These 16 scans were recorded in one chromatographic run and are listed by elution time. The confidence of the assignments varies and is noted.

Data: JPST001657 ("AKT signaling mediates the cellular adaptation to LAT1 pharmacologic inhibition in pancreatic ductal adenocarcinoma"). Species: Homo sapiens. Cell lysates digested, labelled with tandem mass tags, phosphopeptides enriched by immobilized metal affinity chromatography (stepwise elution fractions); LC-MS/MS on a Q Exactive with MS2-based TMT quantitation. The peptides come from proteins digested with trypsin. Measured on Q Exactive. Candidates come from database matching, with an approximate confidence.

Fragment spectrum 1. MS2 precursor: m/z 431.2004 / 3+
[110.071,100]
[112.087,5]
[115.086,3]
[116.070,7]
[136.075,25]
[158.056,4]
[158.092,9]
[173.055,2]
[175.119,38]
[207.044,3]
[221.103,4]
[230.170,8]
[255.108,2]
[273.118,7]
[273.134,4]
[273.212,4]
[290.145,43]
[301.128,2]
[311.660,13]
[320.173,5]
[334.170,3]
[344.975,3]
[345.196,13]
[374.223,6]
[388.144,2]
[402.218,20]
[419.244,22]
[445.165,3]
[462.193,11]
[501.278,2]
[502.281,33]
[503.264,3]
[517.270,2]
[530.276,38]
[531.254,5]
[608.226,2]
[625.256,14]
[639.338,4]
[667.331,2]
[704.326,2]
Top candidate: (tmt)-DGQHYGDDR (99%)
Identified fragments:
immonium H: 110.071
immonium R-17: 112.087
immonium Y: 136.075
y1-17: 158.092
GD internal: 173.055
y1: 175.119
whole tag: 230.170
y2-17: 273.118
HY-28 internal: 273.134
y2: 290.145
HY internal: 301.128
b4^2+: 334.170
b1: 345.196
a2: 374.223
y3-17: 388.144
b2: 402.218
y4-17: 445.165
y4: 462.193
a3: 502.281
b3: 530.276
y5-17: 608.226
y5: 625.256
a4: 639.338
b4: 667.331

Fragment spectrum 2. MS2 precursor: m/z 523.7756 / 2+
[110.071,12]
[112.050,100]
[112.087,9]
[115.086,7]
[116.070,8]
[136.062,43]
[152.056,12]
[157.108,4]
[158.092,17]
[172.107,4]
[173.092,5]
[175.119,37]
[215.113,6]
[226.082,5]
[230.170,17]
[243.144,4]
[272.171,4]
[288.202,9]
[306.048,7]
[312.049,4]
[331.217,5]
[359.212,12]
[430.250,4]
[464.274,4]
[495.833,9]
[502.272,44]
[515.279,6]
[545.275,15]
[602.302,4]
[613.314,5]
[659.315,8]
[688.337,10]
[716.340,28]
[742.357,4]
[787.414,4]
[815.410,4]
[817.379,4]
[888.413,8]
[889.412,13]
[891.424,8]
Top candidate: (tmt)-EADGGGVGR (99%)
Identified fragments:
immonium R-17: 112.087
y1-18: 157.108
y1-17: 158.092
y1: 175.119
y2-17: 215.113
whole tag: 230.170
a1: 331.217
b1: 359.212
b2: 430.250
y6: 502.272
b3: 545.275
b4: 602.302
b5: 659.315
y8: 688.337
b6: 716.340
a7: 787.414
b7: 815.410

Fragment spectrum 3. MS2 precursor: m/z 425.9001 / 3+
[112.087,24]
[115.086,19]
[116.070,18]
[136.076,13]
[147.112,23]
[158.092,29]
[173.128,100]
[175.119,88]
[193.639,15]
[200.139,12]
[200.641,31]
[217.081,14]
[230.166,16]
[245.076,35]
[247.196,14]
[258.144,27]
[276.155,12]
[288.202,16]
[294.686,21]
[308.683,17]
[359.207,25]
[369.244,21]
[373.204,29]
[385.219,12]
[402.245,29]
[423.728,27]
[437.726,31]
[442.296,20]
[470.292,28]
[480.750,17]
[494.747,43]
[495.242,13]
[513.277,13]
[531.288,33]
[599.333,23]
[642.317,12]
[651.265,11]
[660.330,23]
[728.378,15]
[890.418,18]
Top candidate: (tmt)-RTEEENLR (99%)
Identified fragments:
immonium R-17: 112.087
y1-17: 158.092
y1: 175.119
b1^2+: 193.639
y2: 288.202
b3^2+: 308.683
b4^2+: 373.204
y3-17: 385.219
y3: 402.245
b5^2+: 437.726
b2-17: 470.292
b6^2+: 494.747
y4-18: 513.277
y4: 531.288
b3-17: 599.333
y5-18: 642.317
y5: 660.330
b4-17: 728.378
y7: 890.418

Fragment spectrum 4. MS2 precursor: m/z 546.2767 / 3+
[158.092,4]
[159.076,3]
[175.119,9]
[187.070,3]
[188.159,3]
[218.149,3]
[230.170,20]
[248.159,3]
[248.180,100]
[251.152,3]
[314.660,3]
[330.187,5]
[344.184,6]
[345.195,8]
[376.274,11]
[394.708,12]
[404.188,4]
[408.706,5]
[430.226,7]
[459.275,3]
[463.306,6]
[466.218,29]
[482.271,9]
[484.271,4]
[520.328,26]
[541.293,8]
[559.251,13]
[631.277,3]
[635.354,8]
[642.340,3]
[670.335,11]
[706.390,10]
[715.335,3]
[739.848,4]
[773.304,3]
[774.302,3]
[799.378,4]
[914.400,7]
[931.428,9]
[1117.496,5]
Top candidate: (tmt)-DRGEEDADGSK(tmt) (99%)
Identified fragments:
GE-28 internal: 159.076
GE internal: 187.070
whole tag: 230.170
b2^2+: 251.152
b4^2+: 344.184
b1: 345.195
y1: 376.274
b5^2+: 408.706
y2: 463.306
b6^2+: 466.218
b2-17: 484.271
y3: 520.328
b3-17: 541.293
b8^2+: 559.251
b10^2+: 631.277
y4: 635.354
b4-17: 670.335
y5: 706.390
b5-17: 799.378
b6-17: 914.400
b6: 931.428
b8: 1117.496

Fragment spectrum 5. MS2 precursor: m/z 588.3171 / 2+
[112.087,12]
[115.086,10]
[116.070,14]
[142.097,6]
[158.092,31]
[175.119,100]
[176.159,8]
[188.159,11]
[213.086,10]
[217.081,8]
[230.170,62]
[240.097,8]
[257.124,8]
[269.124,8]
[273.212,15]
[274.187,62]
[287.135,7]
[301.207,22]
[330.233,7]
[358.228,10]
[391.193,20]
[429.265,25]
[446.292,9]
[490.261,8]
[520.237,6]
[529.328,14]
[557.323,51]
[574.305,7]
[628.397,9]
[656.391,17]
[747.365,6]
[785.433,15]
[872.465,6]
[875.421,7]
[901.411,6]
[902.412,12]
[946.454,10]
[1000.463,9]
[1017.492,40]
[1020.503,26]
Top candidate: (tmt)-AQQVESER (99%)
Identified fragments:
immonium R-17: 112.087
y1-17: 158.092
y1: 175.119
ES internal: 217.081
whole tag: 230.170
QQ internal: 257.124
a1: 273.212
y2-17: 287.135
b1: 301.207
y3: 391.193
b2: 429.265
y4: 520.237
a3: 529.328
b3: 557.323
a4: 628.397
b4: 656.391
y6: 747.365
b5: 785.433
b6: 872.465
y7: 875.421

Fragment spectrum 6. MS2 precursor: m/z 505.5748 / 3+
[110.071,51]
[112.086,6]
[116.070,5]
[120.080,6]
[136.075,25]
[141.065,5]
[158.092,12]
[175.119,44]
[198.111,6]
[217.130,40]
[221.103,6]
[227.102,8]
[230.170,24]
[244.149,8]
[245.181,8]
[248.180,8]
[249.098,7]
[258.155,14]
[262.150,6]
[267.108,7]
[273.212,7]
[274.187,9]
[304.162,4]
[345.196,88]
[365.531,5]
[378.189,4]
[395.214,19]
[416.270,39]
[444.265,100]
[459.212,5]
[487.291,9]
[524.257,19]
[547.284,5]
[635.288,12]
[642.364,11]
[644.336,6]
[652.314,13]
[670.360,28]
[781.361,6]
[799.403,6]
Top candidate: (tmt)-DVPEEQEHM(ox)R (99%)
Identified fragments:
immonium H: 110.071
immonium R-17: 112.086
y1-17: 158.092
y1: 175.119
PE internal: 227.102
whole tag: 230.170
EH-18 internal: 249.098
y2-64: 258.155
EH internal: 267.108
b1: 345.196
y3-64: 395.214
a2: 416.270
b2: 444.265
y3: 459.212
y4-64: 524.257
a4: 642.364
y5-64: 652.314
b4: 670.360
y6-64: 781.361
b5: 799.403

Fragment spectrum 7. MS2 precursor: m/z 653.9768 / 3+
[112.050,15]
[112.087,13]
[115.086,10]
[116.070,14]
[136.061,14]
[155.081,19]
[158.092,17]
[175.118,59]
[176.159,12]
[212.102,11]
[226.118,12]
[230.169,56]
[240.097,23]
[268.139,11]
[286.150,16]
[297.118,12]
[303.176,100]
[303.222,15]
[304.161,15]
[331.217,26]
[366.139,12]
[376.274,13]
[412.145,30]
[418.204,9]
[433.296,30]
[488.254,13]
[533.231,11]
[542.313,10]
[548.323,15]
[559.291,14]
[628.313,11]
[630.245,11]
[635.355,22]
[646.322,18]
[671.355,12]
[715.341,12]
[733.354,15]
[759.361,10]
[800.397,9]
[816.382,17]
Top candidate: (tmt)-EEASSPGAGEGPAEEGTR (90%)
Identified fragments:
immonium R-17: 112.087
y1-17: 158.092
y1: 175.118
PGA internal: 226.118
whole tag: 230.169
a1: 331.217
b2: 488.254
b3: 559.291
b4-18: 628.313
b4: 646.322
b5-18: 715.341
b5: 733.354
y7: 759.361
y8: 816.382

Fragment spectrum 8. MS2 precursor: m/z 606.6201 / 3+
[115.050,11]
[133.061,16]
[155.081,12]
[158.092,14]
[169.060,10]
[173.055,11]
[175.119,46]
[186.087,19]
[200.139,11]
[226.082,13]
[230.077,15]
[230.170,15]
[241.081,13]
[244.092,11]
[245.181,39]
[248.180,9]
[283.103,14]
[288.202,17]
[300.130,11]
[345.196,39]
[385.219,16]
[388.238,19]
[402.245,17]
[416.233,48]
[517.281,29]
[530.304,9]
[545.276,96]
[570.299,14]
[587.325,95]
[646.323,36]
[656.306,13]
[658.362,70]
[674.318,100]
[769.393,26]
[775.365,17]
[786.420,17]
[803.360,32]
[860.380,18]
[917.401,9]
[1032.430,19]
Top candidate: (tmt)-DAEEEGGDQAGQNIR (99%)
Identified fragments:
GG internal: 115.050
y1-17: 158.092
GD internal: 173.055
y1: 175.119
GQ internal: 186.087
GGD internal: 230.077
whole tag: 230.170
DQ internal: 244.092
y2: 288.202
GQN internal: 300.130
b1: 345.196
y3-17: 385.219
a2: 388.238
y3: 402.245
b2: 416.233
a3: 517.281
y4: 530.304
b3: 545.276
y5-17: 570.299
y5: 587.325
a4: 646.323
b4-18: 656.306
y6: 658.362
b4: 674.318
y7-17: 769.393
a5: 775.365
y7: 786.420
b5: 803.360
b6: 860.380
b7: 917.401
b8: 1032.430

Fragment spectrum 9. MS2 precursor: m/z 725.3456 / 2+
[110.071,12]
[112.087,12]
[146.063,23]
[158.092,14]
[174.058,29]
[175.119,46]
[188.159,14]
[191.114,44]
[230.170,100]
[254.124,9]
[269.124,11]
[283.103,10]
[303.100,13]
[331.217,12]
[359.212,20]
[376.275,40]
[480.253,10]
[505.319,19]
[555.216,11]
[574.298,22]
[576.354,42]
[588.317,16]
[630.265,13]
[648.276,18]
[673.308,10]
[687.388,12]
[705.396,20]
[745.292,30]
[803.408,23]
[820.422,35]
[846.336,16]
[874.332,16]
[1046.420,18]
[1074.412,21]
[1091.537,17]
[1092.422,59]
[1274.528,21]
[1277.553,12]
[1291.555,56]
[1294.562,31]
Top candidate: (ac)-MEGNRDEAEK(tmt) (99%)
Identified fragments:
immonium R-17: 112.087
a1: 146.063
b1: 174.058
whole tag: 230.170
b2: 303.100
y1: 376.275
y6-17^2+: 480.253
y2: 505.319
y8^2+: 574.298
y3: 576.354
b5: 630.265
y4-18: 687.388
y4: 705.396
b6: 745.292
y5: 820.422
a7: 846.336
b7: 874.332
a9: 1046.420
b9: 1074.412

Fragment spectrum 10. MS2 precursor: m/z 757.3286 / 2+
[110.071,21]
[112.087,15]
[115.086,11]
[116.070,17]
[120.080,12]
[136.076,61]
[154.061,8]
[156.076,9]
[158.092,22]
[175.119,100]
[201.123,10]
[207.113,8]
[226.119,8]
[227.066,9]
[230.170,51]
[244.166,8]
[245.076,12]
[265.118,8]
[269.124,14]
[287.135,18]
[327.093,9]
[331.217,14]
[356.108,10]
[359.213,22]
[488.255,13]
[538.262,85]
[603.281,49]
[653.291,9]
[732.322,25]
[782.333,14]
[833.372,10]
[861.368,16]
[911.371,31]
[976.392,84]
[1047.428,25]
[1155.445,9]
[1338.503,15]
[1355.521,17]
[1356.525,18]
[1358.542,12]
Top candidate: (tmt)-EEDEEDAYER (99%)
Identified fragments:
immonium R-17: 112.087
immonium Y: 136.076
y1-17: 158.092
y1: 175.119
ED-18 internal: 227.066
whole tag: 230.170
ED internal: 245.076
y2-17: 287.135
a1: 331.217
b1: 359.213
b2: 488.255
y4: 538.262
b3: 603.281
y5: 653.291
b4: 732.322
y6: 782.333
a5: 833.372
b5: 861.368
y7: 911.371
b6: 976.392
b7: 1047.428
y9: 1155.445

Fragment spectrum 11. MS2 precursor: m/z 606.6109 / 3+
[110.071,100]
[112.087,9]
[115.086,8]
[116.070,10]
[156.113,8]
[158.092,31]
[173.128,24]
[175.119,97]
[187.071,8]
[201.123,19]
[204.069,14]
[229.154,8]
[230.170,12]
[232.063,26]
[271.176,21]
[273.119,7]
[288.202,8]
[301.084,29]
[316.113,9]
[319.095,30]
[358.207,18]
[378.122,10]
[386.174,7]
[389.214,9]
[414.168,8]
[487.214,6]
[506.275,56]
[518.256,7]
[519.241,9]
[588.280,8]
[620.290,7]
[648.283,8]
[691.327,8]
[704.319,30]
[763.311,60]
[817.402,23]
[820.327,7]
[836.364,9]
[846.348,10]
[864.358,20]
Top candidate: (tmt)-EC(cam)EDTHLGEEVDR (99%)
Identified fragments:
immonium H: 110.071
immonium R-17: 112.087
y1-17: 158.092
y1: 175.119
GE internal: 187.071
whole tag: 230.170
y2-17: 273.119
GEE internal: 316.113
y3: 389.214
y4: 518.256
b2: 519.241
a3: 620.290
b3: 648.283
y6: 704.319
b4: 763.311
y7: 817.402
a5: 836.364
b5-18: 846.348
b5: 864.358

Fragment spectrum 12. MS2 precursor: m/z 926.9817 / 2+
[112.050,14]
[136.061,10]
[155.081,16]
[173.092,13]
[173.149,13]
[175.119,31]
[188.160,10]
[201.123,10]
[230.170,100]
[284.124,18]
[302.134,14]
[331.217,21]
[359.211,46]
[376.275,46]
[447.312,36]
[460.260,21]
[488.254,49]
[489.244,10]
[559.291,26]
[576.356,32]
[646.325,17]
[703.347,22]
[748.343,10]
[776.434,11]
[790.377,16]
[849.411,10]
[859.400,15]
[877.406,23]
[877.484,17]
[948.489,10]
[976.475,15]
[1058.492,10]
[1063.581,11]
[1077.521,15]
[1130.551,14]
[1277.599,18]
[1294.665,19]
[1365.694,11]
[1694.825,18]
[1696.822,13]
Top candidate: (tmt)-EEASGSSVTAEEAK(tmt) (99%)
Identified fragments:
TA-18 internal: 155.081
TA internal: 173.092
VT internal: 201.123
whole tag: 230.170
TAE-18 internal: 284.124
TAE internal: 302.134
a1: 331.217
b1: 359.211
y1: 376.275
y2: 447.312
a2: 460.260
b2: 488.254
b3: 559.291
y3: 576.356
b4: 646.325
b5: 703.347
y5: 776.434
b6: 790.377
a7: 849.411
b7-18: 859.400
b7: 877.406
y6: 877.484
b8: 976.475
y8: 1063.581
b9: 1077.521
b10-18: 1130.551
b11: 1277.599
y11: 1294.665
y12: 1365.694

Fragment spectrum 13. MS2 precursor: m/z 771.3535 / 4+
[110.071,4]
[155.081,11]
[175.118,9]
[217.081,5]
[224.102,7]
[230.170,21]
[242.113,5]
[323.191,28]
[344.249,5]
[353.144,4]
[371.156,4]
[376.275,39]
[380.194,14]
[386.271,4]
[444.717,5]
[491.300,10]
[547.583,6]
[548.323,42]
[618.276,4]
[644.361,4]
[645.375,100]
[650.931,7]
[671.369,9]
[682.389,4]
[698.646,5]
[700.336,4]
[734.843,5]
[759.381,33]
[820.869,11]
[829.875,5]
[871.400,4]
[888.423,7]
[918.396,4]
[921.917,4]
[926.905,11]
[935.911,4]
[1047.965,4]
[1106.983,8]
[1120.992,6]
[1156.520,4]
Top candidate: (tmt)-REEDEPEERS(ph)GDETPGSEVPGDK(tmt) (60%); alternatively (tmt)-REEDEPEERSGDET(ph)PGSEVPGDK(tmt) (40%)
Localization is not certain.
Identified fragments (first sequence):
PG internal: 155.081
SE internal: 217.081
PGS-18 internal: 224.102
whole tag: 230.170
PGS internal: 242.113
y4^2+: 323.191
PGSE internal: 371.156
y1: 376.275
b4^2+: 380.194
b1: 386.271
b5^2+: 444.717
y2: 491.300
y3: 548.323
b3: 644.361
y4: 645.375
b9^2+: 700.336
b10-98^2+: 734.843
b4: 759.381
b12-98^2+: 820.869
b5-17: 871.400
b5: 888.423
b14-98^2+: 935.911
b18-98^2+: 1120.992

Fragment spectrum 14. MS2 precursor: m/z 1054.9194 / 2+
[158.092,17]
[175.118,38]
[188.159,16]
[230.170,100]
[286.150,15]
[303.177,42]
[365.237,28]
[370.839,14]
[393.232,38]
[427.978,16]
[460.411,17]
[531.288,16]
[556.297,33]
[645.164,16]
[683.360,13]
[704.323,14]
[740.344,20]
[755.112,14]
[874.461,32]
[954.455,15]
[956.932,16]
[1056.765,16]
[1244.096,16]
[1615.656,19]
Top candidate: (tmt)-YYS(ph)DS(ph)DDELTVEQR (90%)
Identified fragments:
y1-17: 158.092
y1: 175.118
whole tag: 230.170
y2-17: 286.150
y2: 303.177
a1: 365.237
b1: 393.232
y4: 531.288
b2: 556.297
b4-98: 740.344
y7: 874.461

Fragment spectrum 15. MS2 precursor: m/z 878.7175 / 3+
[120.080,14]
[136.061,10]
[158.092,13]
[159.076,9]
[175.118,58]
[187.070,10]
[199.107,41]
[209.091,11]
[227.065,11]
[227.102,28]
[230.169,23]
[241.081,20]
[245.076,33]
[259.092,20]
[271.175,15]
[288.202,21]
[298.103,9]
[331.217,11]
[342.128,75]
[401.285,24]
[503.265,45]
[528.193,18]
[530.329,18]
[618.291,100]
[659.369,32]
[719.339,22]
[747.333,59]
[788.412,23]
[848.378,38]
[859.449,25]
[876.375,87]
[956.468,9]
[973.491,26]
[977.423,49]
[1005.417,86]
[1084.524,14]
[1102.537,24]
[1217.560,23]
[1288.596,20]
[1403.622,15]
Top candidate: (tmt)-TGDDEEEPEDADENAEEELLR (99%)
Identified fragments:
y1-17: 158.092
DA-28 internal: 159.076
y1: 175.118
DA internal: 187.070
EP-28 internal: 199.107
EP-18 internal: 209.091
DE-18 internal: 227.065
EP internal: 227.102
whole tag: 230.169
EE-18 internal: 241.081
DE internal: 245.076
EE internal: 259.092
y2-17: 271.175
y2: 288.202
b1: 331.217
PED internal: 342.128
y3: 401.285
b3: 503.265
PEDAD internal: 528.193
y4: 530.329
b4: 618.291
y5: 659.369
a5: 719.339
b5: 747.333
y6: 788.412
a6: 848.378
y7: 859.449
b6: 876.375
y8-17: 956.468
y8: 973.491
a7: 977.423
b7: 1005.417
y9-18: 1084.524
y9: 1102.537
y10: 1217.560
y11: 1288.596
y12: 1403.622

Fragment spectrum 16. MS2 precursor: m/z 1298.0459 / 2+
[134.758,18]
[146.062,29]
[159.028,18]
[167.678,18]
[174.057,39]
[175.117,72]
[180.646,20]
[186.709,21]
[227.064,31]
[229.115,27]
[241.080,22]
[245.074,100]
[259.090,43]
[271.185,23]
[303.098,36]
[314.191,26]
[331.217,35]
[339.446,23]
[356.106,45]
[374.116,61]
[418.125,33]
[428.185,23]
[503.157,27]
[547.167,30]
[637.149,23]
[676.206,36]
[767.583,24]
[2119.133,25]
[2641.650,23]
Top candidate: (ac)-MEDEEVAESWEEAADSGEIDRR (90%)
Identified fragments:
a1: 146.062
b1: 174.057
y1: 175.117
b2: 303.098
y2-17: 314.191
y2: 331.217
EDE-18 internal: 356.106
EDE internal: 374.116
b3: 418.125
EDEE internal: 503.157
b4: 547.167
b5: 676.206